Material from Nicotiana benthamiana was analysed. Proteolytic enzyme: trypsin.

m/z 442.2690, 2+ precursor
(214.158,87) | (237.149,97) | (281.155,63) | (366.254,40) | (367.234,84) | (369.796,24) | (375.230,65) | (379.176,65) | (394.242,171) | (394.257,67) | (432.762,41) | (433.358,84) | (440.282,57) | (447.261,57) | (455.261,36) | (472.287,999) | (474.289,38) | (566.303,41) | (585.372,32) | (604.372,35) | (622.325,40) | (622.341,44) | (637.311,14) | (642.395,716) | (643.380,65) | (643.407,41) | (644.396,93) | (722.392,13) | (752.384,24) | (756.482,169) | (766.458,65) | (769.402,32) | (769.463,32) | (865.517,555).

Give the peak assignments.
m/z 214.158: a2
m/z 375.230: y3
m/z 394.242: b4-H2O
m/z 455.261: y4-NH3
m/z 472.287: y4
m/z 585.372: y5
m/z 604.372: b6-H2O
m/z 642.395: y6

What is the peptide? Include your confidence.
QLGLPISR, 99%

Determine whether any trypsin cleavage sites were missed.
Zero missed sites.

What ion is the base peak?
mz=472.287; ion=y4; description=the last 4 residues (PISR), charge 1+

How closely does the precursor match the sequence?
From the calculated m/z, 442.2716, an error of -5.9 ppm follows.